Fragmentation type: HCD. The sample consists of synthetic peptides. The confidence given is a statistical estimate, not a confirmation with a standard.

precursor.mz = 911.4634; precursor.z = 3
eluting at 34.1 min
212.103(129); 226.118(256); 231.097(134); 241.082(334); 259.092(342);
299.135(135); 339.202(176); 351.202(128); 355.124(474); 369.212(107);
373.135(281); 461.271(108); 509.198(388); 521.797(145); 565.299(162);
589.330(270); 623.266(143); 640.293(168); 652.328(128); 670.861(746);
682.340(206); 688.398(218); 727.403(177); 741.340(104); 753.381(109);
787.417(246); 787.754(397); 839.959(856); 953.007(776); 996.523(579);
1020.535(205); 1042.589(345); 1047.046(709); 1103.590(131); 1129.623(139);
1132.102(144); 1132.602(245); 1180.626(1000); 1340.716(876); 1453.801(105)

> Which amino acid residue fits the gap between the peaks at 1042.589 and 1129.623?
The residue mass of serine (S) is 87.032, which matches the gap of 87.034.

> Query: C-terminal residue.
Lysine, i.e. K.

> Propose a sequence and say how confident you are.
EENPGLTSPEPQLPNSPTGVVGAKEGK - 99%

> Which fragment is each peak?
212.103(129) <NP internal>; 226.118(256) <PQ internal>; 231.097(134) <a(2)>; 241.082(334) <b(2)-H2O>; 259.092(342) <b(2)>;
299.135(135) <PNS internal>; 339.202(176) <PQL internal>; 351.202(128) <?>; 355.124(474) <b(3)-H2O>; 369.212(107) <PGLT internal>;
373.135(281) <b(3)>; 461.271(108) <y(4)>; 509.198(388) <b(5)-H2O>; 521.797(145) <y(11)++>; 565.299(162) <PEPQL internal>;
589.330(270) <y(6)>; 623.266(143) <b(6)-NH3>; 640.293(168) <b(6)>; 652.328(128) <?>; 670.861(746) <y(14)++>;
682.340(206) <?>; 688.398(218) <y(7)>; 727.403(177) <y(15)++>; 741.340(104) <b(7)>; 753.381(109) <?>;
787.417(246) <y(24)+++>; 787.754(397) <y(24)+++ iso1>; 839.959(856) <y(17)++>; 953.007(776) <y(19)++>; 996.523(579) <y(20)++>;
1020.535(205) <?>; 1042.589(345) <y(11)>; 1047.046(709) <y(21)++>; 1103.590(131) <y(22)++>; 1129.623(139) <y(12)>;
1132.102(144) <y(23)++>; 1132.602(245) <y(23)++ iso1>; 1180.626(1000) <y(24)++>; 1340.716(876) <y(14)>; 1453.801(105) <y(15)>